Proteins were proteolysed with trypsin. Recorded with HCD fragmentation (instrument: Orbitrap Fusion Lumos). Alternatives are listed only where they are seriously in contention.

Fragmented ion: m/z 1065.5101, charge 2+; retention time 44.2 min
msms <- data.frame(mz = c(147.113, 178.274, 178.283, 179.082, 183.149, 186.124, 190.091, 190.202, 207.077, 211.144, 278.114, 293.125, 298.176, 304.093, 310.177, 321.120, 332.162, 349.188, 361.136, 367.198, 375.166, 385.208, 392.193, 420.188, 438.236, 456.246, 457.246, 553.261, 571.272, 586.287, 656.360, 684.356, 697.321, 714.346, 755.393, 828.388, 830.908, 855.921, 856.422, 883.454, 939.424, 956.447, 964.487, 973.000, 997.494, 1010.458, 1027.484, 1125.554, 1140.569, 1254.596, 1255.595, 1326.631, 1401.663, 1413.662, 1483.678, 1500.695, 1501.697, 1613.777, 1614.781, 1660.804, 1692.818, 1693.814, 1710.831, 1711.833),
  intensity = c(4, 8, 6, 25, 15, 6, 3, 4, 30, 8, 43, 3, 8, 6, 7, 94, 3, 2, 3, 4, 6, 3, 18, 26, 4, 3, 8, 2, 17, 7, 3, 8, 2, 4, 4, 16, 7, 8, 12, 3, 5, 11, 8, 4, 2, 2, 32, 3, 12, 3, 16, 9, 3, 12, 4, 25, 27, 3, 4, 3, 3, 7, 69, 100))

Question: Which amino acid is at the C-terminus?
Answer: Lysine (K).

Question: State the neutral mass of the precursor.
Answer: Mass (neutral) 2129.006 Da, computed as (m/z − 1.00728) × 2.

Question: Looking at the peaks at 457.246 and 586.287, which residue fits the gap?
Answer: The step is 129.041; glutamate (E) has residue mass 129.043 and matches it.

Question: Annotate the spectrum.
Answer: 147.113 y1 | 310.177 y2 | 457.246 y3 | 586.287 y4 | 714.346 y5 | 828.388 y6 | 956.447 y7 | 1027.484 y8 | 1140.569 y9 | 1255.595 y10 | 1326.631 y11 | 1413.662 y12 | 1500.695 y13 | 1613.777 y14 | 1710.831 y15 | 855.921 y15^2 | 207.077 b1 | 321.120 b2 | 420.188 b3 | 697.321 y5-NH3 | 939.424 y7-NH3 | 1010.458 y8-NH3 | 1483.678 y13-NH3 | 1692.818 y15-H2O | 1693.814 y15-NH3 | 304.093 b2-NH3 | 179.082 a1 | 293.125 a2 | 392.193 a3 | 183.149 internal PI-CO | 211.144 internal PI | 298.176 internal PIS | 361.136 internal SSAD | 385.208 internal PISS | 456.246 internal PISSA | 571.272 internal PISSAD | 856.422 y15^2 13C | 1501.697 y13 13C | 1614.781 y14 13C | 1711.833 y15 13C

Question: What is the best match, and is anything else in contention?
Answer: [Carbamyl]-YNVPISSADIAQNQEFYK (strong, 85%); else anything else (very weak, 15%)

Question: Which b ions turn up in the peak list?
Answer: b1, b2 and b3.

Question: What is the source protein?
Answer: Forkhead box protein P1 (FOXP1, Q9H334, Homo sapiens), residues 443 to 460 (shared; other genes: 1).